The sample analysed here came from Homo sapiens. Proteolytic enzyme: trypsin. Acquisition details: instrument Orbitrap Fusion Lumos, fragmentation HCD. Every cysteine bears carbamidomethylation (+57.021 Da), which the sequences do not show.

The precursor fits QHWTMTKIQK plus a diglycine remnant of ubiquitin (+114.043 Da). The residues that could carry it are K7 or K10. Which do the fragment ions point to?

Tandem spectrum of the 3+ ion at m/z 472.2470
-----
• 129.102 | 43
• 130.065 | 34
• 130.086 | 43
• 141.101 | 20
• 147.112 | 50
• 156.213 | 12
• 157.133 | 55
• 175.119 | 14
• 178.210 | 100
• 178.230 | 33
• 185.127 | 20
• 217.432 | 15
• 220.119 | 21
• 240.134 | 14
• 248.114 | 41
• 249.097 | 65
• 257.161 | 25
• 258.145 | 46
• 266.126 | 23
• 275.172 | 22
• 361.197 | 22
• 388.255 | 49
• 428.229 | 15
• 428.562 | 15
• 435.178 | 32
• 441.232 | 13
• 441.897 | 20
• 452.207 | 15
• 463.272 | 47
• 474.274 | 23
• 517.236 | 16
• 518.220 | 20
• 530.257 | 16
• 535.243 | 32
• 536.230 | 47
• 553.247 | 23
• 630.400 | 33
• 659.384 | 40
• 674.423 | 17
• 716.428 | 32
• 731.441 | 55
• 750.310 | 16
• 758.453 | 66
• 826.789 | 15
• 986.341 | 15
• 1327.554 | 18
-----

The position is K7, as in QHWTMTK[+114.0429]IQK. A modification at K7 accounts for y1 at 147.112, y2 at 275.172 and y3 at 388.255, whereas one at K10 does not.

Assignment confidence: very high, 99%
Fragment ions: y1 +K 147.112, y2 +Q 275.172, y3 +I 388.255, y4 +K[+114.0429] 630.400, y5 +T 731.441, b2 +QH 266.126, b3 +W 452.207, b4 +T 553.247, y1-H2O 129.102, y1-NH3 130.086, y2-H2O 257.161, y2-NH3 258.145, b2-H2O 248.114, b2-NH3 249.097, b3-NH3 435.178, b4-H2O 535.243, b4-NH3 536.230